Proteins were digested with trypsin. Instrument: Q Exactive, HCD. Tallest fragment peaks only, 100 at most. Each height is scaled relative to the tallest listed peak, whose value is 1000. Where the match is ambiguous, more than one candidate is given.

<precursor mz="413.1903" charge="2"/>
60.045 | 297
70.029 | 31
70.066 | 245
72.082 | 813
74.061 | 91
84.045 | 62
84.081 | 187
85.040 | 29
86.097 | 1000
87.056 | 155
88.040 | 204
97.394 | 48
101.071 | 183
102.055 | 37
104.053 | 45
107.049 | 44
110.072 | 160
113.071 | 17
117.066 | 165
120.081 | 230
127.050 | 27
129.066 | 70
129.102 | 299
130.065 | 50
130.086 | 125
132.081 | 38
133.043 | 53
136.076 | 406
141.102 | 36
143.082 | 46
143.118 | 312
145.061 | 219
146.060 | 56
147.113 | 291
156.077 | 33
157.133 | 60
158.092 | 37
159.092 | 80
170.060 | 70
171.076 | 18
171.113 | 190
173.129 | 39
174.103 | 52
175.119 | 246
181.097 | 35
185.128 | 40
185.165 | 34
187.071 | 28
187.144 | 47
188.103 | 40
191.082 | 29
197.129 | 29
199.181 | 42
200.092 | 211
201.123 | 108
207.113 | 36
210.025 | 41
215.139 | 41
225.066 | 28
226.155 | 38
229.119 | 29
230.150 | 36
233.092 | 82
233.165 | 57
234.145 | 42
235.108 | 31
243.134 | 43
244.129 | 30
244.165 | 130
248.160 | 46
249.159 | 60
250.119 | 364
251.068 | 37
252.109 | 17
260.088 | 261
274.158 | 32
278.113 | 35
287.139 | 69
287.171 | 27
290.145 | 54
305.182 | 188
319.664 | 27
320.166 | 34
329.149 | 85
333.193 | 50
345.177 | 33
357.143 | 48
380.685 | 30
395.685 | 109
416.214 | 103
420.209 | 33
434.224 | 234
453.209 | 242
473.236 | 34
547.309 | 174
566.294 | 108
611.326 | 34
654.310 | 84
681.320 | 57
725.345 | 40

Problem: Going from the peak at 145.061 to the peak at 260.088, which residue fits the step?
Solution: A gap of 115.027 fits aspartate (D), residue mass 115.027.

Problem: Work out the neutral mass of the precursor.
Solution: Using (m/z − 1.00728) × 2, the mass is 824.366 Da.

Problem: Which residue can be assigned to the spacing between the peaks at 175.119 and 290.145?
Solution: The match is aspartate (D): gap 115.026, residue mass 115.027.

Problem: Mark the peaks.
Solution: a1 = 60.045 | Imm-L/I = 86.097 | Imm-D = 88.040 | a2 = 117.066 | b2-H2O = 127.050 | Imm-Y = 136.076 | b2 = 145.061 | y1-NH3 = 158.092 | y1 = 175.119 | b3 = 260.088 | y2 = 290.145 | y3 = 453.209 | y4 = 566.294 | y5 = 681.320

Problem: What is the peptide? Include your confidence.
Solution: {"SGDIYDR": "near certain"}

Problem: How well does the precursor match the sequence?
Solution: The m/z should be 413.1905 in theory, so the error is -0.5 ppm.